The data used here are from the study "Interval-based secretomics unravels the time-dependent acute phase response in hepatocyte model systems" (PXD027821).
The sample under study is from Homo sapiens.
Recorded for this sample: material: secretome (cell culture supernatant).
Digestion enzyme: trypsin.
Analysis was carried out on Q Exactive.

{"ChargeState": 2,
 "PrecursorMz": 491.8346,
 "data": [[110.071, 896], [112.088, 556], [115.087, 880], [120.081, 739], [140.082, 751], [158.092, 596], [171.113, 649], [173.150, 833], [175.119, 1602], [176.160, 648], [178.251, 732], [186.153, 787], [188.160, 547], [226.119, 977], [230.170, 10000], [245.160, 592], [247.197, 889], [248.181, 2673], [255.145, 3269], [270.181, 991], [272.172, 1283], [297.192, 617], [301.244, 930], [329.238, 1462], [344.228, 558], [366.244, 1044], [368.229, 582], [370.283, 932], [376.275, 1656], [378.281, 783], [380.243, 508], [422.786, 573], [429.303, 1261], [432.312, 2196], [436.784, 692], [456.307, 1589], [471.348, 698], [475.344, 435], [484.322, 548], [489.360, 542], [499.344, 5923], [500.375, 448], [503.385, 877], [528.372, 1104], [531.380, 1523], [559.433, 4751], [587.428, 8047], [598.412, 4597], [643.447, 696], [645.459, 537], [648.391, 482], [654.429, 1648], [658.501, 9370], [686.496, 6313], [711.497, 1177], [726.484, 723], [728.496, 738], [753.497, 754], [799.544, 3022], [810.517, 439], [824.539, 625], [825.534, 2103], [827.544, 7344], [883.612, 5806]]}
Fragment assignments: 230.170 intact tag, 499.344 b3, 598.412 b4, 255.145 y2-NH3, 654.429 y6, 175.119 y1, 329.238 b1, 272.172 y2, 711.497 b5, 270.181 int AVV, 301.244 a1, 471.348 a3, 158.092 y1-NH3, 368.229 y3-NH3, 112.088 immonium R-NH3, 484.322 y4
Best hit: [TMT6plex]-VAVVLPR
Estimated confidence: 98%
Molecular formula: C43[13C]4H84N11[15N]O10
Calculated monoisotopic mass: 981.6538 Da
Precursor error: +0.9 ppm
Explained intensity: 31%
Bonds covered: 5 of 6
From protein: Acyl-coenzyme A synthetase ACSM2A, mitochondrial (ACSM2A, Q08AH3)
Position in protein: 109-115
Organism: Homo sapiens
Measured neutral mass: 981.655 Da